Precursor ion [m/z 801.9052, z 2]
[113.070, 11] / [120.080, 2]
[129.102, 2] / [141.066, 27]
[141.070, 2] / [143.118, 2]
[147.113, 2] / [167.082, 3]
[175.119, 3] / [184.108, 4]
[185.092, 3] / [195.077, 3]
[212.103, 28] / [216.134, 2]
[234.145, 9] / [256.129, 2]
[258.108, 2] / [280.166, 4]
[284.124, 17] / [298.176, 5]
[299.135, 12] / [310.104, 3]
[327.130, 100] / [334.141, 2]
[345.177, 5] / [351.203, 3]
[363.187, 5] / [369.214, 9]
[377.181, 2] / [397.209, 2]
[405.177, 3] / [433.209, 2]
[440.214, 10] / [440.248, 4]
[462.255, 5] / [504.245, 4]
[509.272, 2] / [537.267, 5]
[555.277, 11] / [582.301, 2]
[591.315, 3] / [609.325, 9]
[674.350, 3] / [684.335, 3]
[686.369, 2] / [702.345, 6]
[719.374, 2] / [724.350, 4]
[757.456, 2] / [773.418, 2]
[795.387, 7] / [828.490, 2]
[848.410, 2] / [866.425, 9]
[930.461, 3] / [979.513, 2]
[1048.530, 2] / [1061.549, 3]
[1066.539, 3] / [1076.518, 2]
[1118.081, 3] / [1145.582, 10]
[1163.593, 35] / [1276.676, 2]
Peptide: (carb)-PADLPSLAADFVESK - 99%
Elemental formula: C71H111N17O25
Theoretical neutral mass: 1601.7937 Da
Protein's organism: Homo sapiens
Neutral mass: 1601.796 Da
Order not shown by the fragments: none
Interpreted peaks:
113.070	a1+
120.080	imm(F)
129.102	y1-H2O+
141.066	b1+
147.113	y1+
167.082	internal PS-H2O
184.108	a2+
185.092	internal PS
212.103	b2+
216.134	y2-H2O+
234.145	y2+
258.108	internal AAD
280.166	internal LPS-H2O
298.176	internal LPS
299.135	a3+
327.130	b3+
334.141	internal ADF
345.177	y3-H2O+
363.187	y3+
369.214	internal PSLA
397.209	internal ADLP
405.177	internal AADF
433.209	internal ADFV
440.214	b4+
440.248	internal PSLAA
462.255	y4+
509.272	a5+
537.267	b5+
555.277	internal PSLAAD
582.301	y11++
591.315	y5-H2O+
609.325	y5+
719.374	b7-H2O+
724.350	y6+
795.387	y7+
848.410	y8-H2O+
866.425	y8+
979.513	y9+
1048.530	y10-H2O+
1066.539	y10+
1145.582	y11-H2O+
1163.593	y11+
1276.676	y12+

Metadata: Sampled organism(s): Homo sapiens. Sample details: clinical group: histologically normal; time: fetal; material: placenta; extract: basic reversed-phase peptide fractionation; method: basic reversed-phase fractionation, LTQ Orbitrap Elite; fraction: 23. Fragmentation | HCD.